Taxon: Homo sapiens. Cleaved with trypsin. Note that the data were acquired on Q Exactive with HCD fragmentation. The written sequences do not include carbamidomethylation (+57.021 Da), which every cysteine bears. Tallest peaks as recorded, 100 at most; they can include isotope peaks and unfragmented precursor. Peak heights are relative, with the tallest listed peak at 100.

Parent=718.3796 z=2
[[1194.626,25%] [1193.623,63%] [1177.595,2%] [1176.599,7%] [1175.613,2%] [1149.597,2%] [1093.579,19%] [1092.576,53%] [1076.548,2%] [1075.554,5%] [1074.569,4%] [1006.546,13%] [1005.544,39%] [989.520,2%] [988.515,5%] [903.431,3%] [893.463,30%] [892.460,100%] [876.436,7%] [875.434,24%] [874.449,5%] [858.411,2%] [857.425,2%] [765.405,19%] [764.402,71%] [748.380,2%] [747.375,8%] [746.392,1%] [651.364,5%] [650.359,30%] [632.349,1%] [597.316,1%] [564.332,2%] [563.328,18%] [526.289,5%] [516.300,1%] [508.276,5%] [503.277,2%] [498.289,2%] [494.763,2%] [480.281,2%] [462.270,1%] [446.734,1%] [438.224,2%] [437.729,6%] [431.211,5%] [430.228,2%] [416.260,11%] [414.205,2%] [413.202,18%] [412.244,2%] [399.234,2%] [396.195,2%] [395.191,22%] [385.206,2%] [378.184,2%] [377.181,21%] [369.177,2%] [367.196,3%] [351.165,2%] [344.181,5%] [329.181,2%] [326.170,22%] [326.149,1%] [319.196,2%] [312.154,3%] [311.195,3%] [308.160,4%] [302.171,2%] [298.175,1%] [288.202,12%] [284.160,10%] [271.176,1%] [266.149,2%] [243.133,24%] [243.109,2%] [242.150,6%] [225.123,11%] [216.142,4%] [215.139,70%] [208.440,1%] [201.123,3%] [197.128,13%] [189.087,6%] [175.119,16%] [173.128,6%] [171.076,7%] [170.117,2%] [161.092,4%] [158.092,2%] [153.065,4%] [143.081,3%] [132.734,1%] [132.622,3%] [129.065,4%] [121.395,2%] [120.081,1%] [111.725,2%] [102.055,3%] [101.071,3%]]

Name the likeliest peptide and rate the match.
EITSLQNSFQLR
Probability: 99%

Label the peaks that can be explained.
101.071  immonium Q
102.055  a_1+
120.081  immonium F
158.092  y_1-NH3+
161.092  internal TS-CO
171.076  internal TS-H2O
173.128  internal SL-CO
175.119  y_1+
189.087  internal TS
201.123  internal SL
215.139  a_2+
216.142  a_2+ isotope
225.123  b_2-H2O+
242.150  internal LQ
243.109  internal QN
243.133  b_2+
271.176  y_2-NH3+
284.160  internal ITS-H2O
288.202  y_2+
302.171  internal ITS
326.170  b_3-H2O+
329.181  internal SLQ
344.181  b_3+
399.234  y_3-NH3+
413.202  b_4-H2O+
414.205  b_4-H2O+ isotope
416.260  y_3+
430.228  internal TSLQ
431.211  b_4+
437.729  y_7-H2O++
438.224  y_7-NH3++
446.734  y_7++
494.763  y_8-NH3++
503.277  y_8++
526.289  b_5-H2O+
563.328  y_4+
564.332  y_4+ isotope
597.316  y_10++
632.349  y_5-H2O+
650.359  y_5+
651.364  y_5+ isotope
746.392  y_6-H2O+
747.375  y_6-NH3+
748.380  y_6-NH3+ isotope
764.402  y_6+
765.405  y_6+ isotope
874.449  y_7-H2O+
875.434  y_7-NH3+
876.436  y_7-NH3+ isotope
892.460  y_7+
893.463  y_7+ isotope
988.515  y_8-NH3+
989.520  y_8-NH3+ isotope
1005.544  y_8+
1006.546  y_8+ isotope
1074.569  y_9-H2O+
1075.554  y_9-NH3+
1076.548  y_9-NH3+ isotope
1092.576  y_9+
1093.579  y_9+ isotope
1175.613  y_10-H2O+
1176.599  y_10-NH3+
1177.595  y_10-NH3+ isotope
1193.623  y_10+
1194.626  y_10+ isotope

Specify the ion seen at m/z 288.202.
m/z 288.202 = y_2+; the last 2 residues (LR), charge 1+.

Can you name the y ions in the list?
y1, y2, y3, y4, y5, y6, y7, y8, y9 and y10.

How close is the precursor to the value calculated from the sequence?
The theoretical m/z is 718.3806, which gives an error of -1.4 ppm.